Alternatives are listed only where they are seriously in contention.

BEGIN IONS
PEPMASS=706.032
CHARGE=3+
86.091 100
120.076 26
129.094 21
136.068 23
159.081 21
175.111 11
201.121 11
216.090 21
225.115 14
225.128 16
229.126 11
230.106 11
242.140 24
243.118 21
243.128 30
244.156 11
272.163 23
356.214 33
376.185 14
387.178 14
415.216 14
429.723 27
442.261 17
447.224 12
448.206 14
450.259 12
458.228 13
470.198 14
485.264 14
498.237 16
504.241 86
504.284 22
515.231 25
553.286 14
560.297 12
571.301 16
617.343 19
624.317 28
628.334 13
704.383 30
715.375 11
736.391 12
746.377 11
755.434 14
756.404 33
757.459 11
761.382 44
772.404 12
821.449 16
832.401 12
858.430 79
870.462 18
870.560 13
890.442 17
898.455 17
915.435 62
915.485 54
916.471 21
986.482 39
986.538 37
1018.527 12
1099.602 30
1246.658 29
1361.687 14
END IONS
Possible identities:
* [Acetyl]-SLLQSALDFLAGPGSLGGASGR	almost certain, 99%
Modifications: acetylation on the N-terminus
Calculated mass: 2115.0960 Da
Share of listed intensity explained: 39%
Backbone bonds with an ion: 13 of 21
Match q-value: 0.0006
From protein: Cyclin-G-associated kinase (GAK, O14976)
Residues: 2-23
Precursor neutral mass: 2115.074 Da
Residues whose order the peaks leave open: S1-L2, Q4-S5, A6-L7, G14-S15, G18-R22
Marked peaks: b2-H2O at 225.128; b2 at 243.128; b3 at 356.214; int(LDF) at 376.185; y10^2+ at 429.723; int(LLQS) at 442.261; y5 at 447.224; y11^2+ at 458.228; y6 at 504.241; b5-H2O at 553.286; b5 at 571.301; y7 at 617.343; b7 at 755.434; y9 at 761.382; y10 at 858.430; b8 at 870.462; y11-NH3 at 898.455; y12 at 986.482; y13 at 1099.602; y14 at 1246.658; y15 at 1361.687

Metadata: Sampled organism(s): Homo sapiens. Deep one-shot shotgun proteome profiling of a human induced pluripotent stem cell line using a two-meter monolithic silica C18 capillary column without prefractionation. Measurements were done in triplicate to build a customized protein database; there are no experimental groups. Conditions of this sample: strain: induced pluripotent stem cell line 606A1, passage 46; material: cell lysate. Cleaved with trypsin. Run on TripleTOF 5600.